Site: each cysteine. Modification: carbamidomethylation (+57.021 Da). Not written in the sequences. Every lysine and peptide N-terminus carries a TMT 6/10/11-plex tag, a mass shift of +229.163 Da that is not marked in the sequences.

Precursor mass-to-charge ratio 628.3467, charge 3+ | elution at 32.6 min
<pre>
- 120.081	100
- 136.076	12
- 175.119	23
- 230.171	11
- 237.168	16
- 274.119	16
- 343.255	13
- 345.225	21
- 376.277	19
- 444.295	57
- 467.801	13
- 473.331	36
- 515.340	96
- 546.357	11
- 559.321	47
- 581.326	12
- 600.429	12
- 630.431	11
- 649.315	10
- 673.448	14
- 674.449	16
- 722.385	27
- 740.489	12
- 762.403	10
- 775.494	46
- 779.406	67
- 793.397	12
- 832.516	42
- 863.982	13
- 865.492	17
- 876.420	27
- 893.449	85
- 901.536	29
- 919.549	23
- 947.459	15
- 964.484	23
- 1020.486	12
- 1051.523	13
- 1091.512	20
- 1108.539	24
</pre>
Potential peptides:
1) LTALFGSANGYDVAVR, firm
Mods: only the fixed ones
Calculated mass: 1882.0152 Da
Precursor mass error: +1.7 ppm
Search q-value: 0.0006
From protein: Pherophorin domain-containing protein (CHLRE_17g705500v5, A0A2K3CP83)
Taxon: Chlamydomonas reinhardtii
Measured neutral mass: 1882.018 Da
Order not fixed by the main ion series: T2-A3, L4-F5, D12-V13, A14-V15
Fragment annotation:
  120.081 imm F
  136.076 imm Y
  175.119 y1
  230.171 intact tag
  343.255 b1
  345.225 y3
  515.340 b3
  559.321 y5
  722.385 y6
  775.494 b5
  779.406 y7
  832.516 b6
  876.420 y8-NH3
  893.449 y8
  901.536 b7-H2O
  919.549 b7
  947.459 y9-NH3
  964.484 y9
  1051.523 y10
  1091.512 y11-NH3
  1108.539 y11

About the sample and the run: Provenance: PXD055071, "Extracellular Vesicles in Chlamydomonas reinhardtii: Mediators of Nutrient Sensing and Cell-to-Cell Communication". The material is from Chlamydomonas reinhardtii. Recorded for this sample: material: extracellular vesicles from culture medium. Digestion: trypsin. MS2 spectra: HCD, acquired on Orbitrap Fusion.